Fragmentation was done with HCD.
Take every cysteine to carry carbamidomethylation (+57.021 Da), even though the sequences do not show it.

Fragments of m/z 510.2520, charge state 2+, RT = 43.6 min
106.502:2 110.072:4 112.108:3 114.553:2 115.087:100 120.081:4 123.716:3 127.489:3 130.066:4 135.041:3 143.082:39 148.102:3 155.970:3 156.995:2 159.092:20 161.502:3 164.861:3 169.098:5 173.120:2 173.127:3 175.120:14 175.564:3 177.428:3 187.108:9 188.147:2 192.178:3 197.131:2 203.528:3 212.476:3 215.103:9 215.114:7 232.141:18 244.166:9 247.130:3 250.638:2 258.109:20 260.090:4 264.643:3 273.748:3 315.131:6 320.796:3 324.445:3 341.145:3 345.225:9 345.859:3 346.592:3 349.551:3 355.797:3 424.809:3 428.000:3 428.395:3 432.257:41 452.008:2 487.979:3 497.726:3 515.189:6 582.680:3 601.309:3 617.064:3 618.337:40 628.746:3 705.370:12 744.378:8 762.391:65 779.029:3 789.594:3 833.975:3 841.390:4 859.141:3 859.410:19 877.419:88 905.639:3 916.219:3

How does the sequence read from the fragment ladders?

Charge 2+ and m/z 510.2520 put the neutral mass of the precursor at 1018.489 Da.

The y-ion series, read from the C-terminus, with a start of 19.018 (water plus a proton):
y1 175.120: +156.102 = R
y2 232.141: +57.021 = G
y3 345.225: +113.084 = L/I
y4 432.257: +87.032 = S
y5 618.337: +186.080 = W
y6 705.370: +87.033 = S
y7 762.391: +57.021 = G
y8 877.419: +115.028 = D
Going from the last y ion to the whole peptide (MH+): 142.08 = a mass that would fit A + A

b ions: N-terminus first, starting mass one proton (1.007):
b? 143.082: +142.075 = a mass that would fit A + A
b? 258.109: +115.027 = D
b? 315.131: +57.022 = G

What the steps support is [gap 142.075]DGSWSLGR; they leave the rest open. Each L may be isoleucine.

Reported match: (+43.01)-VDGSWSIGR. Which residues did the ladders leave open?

142.075 Da is (+43.01)-V, whose residues add up to 142.074.
Calculated mass 1018.483 Da; observed 1018.489 Da.

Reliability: 0.99
Fragment matches: y1 (175.120) | y2 (232.141) | y3 (345.225) | y4 (432.257) | y5 (618.337) | y6 (705.370) | y7 (762.391) | y8 (877.419) | b1 (143.082) | b2 (258.109) | b3 (315.131) | y2-NH3 (215.114) | y5-NH3 (601.309) | y7-H2O (744.378) | y8-H2O (859.410) | a1 (115.087) | internal-DGS (260.090) | immonium W (159.092)